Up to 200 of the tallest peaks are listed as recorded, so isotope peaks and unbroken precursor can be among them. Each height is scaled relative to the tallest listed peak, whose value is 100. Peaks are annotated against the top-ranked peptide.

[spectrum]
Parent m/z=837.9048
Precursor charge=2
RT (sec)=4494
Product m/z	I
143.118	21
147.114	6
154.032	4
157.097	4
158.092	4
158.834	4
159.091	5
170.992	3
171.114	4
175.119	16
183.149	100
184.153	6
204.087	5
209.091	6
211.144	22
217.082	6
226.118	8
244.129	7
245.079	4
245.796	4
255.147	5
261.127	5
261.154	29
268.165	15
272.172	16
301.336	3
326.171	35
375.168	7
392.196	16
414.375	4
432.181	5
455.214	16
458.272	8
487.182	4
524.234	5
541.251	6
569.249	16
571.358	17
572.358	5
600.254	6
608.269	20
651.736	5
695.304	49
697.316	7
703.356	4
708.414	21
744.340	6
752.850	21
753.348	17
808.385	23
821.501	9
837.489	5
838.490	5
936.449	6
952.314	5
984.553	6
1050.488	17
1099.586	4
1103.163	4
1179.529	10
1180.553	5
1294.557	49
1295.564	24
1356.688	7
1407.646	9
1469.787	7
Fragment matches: a2 (143.12), y1 (147.11), b2 (171.11), internal LP-CO (183.15), internal LP-CO iso1 (184.15), internal LP (211.14), internal SE (217.08), y2-NH3 (244.13), internal DE (245.08), y2 (261.15), b3 (268.17), internal PID (326.17), y3-NH3 (375.17), y3 (392.20), internal PIDE (455.21), internal DENQ (487.18), y5 (608.27), y6 (695.30), internal PIDENQ (697.32), y13-NH3++ (744.34), y13++ (752.85), y13++ iso1 (753.35), y7 (808.39), y8 (936.45), y9 (1050.49), y10 (1179.53), y11 (1294.56), y11 iso1 (1295.56), y12 (1407.65)
Putative peptide: GLPIDENQLSSEMNK
Confidence: confident
PTMs: none
Molecular formula: C69H115N19O27S
Calculated monoisotopic mass: 1673.7931 Da
Precursor error: +1.2 ppm
Intensity explained: 69%
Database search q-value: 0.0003
Protein match: Neprilysin (MME, F7B8E7)
Residues the ladder does not order: G1-L2, S11-E12

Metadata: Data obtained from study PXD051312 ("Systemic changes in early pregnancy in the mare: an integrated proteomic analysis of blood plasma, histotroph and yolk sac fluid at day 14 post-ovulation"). Taxonomy: Equus caballus. The proteins were cleaved with trypsin. Peptide fragmentation: HCD.